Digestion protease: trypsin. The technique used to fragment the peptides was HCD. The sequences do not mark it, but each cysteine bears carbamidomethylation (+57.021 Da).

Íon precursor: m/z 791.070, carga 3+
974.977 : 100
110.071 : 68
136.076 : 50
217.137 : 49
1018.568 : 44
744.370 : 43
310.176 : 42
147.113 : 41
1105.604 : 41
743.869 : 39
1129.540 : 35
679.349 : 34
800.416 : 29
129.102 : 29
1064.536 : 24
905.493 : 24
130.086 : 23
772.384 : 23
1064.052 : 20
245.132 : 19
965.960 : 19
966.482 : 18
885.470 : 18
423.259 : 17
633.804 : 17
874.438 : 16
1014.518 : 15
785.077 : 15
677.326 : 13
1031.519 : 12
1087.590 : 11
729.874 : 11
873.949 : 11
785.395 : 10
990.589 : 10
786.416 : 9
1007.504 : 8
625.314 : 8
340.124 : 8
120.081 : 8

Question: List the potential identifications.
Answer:
* MIIYRDLISHDELFSDIYK | 99%

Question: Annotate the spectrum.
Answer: [(147.113, "y1"), (310.176, "y2"), (423.259, "y3"), (625.314, "y5"), (772.384, "y6"), (885.470, "y7"), (1014.518, "y8"), (1129.540, "y9"), (633.804, "y10++"), (677.326, "y11++"), (1007.504, "y16++"), (1064.052, "y17++"), (245.132, "b2"), (905.493, "b7"), (1018.568, "b8"), (1105.604, "b9"), (679.349, "b11++"), (743.869, "b12++"), (800.416, "b13++"), (873.949, "b14++"), (974.977, "b16++"), (1031.519, "b17++"), (129.102, "y1-H2O"), (130.086, "y1-NH3"), (1087.590, "b9-H2O"), (965.960, "b16-H2O++"), (217.137, "a2"), (785.077, "p-H2O+++"), (785.395, "p-NH3+++"), (340.124, "int(SHD)"), (110.071, "H immonium"), (120.081, "F immonium"), (136.076, "Y immonium"), (744.370, "b12++ iso1")]

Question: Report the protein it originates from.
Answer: Translationally-controlled tumor protein (Tpt1, P63028, Mus musculus), residues 1 to 19.

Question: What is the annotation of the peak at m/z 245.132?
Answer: The peak at m/z 245.132 is b2: the first 2 residues (MI), charge 1+.

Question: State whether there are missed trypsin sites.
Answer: n = 1; after R5.

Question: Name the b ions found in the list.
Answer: b2, b7, b8, b9, b11, b12, b13, b14, b16 and b17.